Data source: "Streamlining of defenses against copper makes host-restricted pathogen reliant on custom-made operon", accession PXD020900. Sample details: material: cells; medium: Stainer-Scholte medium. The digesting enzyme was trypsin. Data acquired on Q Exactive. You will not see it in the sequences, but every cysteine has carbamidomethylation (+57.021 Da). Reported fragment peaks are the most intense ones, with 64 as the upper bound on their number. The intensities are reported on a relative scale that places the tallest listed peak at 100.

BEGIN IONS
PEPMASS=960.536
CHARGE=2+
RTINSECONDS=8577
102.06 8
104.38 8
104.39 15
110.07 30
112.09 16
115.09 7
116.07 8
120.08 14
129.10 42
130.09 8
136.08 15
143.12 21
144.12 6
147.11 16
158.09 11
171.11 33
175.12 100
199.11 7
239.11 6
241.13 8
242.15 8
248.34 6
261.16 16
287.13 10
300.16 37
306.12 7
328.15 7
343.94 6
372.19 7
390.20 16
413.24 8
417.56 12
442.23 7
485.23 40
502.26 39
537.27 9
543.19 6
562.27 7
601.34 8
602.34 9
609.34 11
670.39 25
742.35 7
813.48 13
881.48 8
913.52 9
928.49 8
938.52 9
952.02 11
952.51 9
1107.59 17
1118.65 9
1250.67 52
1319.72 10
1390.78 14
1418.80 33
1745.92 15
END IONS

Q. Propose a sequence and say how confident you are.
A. AVEITRPGGPEVLVPTER
ID confidence: 99%
Alternatives: -

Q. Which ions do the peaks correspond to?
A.
175.12  y1
1250.67  y12
485.23  y4-NH3
502.26  y4
300.16  b3
1418.80  b14
171.11  b2
670.39  b6
143.12  a2
1107.59  b11
112.09  imm. R-NH3
1745.92  b17
813.48  y7
952.02  prec-NH3++
158.09  y1-NH3
1319.72  b13
287.13  y2-NH3
537.27  int. PGGPEV
413.24  b4
601.34  y5
102.06  imm. E
881.48  b9
199.11  int. PT
328.15  int. PTE
144.12  a2 13C